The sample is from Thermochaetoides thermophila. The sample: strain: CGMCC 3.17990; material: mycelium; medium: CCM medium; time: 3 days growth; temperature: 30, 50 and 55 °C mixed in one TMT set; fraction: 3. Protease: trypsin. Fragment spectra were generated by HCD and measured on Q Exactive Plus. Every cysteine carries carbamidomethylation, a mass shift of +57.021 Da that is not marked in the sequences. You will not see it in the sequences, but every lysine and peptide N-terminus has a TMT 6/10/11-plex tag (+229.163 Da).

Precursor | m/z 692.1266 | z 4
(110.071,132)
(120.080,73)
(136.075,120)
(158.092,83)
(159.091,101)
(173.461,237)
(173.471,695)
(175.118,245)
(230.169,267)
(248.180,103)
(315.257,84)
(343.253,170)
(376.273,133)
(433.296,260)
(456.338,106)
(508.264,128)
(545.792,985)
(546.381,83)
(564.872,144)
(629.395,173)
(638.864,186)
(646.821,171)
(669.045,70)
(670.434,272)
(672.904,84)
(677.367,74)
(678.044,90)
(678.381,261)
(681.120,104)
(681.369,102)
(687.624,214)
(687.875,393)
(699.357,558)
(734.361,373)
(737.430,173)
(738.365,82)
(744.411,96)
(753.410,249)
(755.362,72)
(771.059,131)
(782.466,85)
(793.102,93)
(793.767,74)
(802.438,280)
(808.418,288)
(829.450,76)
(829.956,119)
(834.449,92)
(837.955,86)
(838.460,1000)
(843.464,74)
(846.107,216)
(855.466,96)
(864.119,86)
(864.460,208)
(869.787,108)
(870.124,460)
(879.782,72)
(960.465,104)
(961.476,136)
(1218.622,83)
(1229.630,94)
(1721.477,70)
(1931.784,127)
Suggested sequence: LLVDKTESESDLSRPEFWR (prob. 99%)
Modifications: only the fixed ones | Elemental formula: C118[13C]8H199N29[15N]2O38 | Calculated mass: 2764.4801 Da | Error: -1.0 ppm | Intensity explained: 59% | Order not shown by the fragments: V3-D4, K5-T6, S10-D11, L12-R14, P15-E16
Peak identities: 838.46 is b11++, 545.79 is y8++, 699.36 is y15+++, 687.88 is parent-NH3++++, 734.36 is y5, 808.42 is y18+++, 802.44 is b17+++, 670.43 is b4, 230.17 is intact tag, 753.41 is b16+++, 175.12 is y1, 687.62 is parent-H2O++++, 864.46 is b18+++, 737.43 is b9++, 629.40 is b7++, 646.82 is y10++, 343.25 is b1, 564.87 is b6++, 508.26 is y3, 829.96 is b11-H2O++ iso1, 456.34 is b2, 960.47 is y7-NH3, 159.09 is imm(W), 678.04 is b14+++, 315.26 is a1, 672.90 is b8++, 158.09 is y1-NH3, 829.45 is b11-H2O++, 120.08 is imm(F)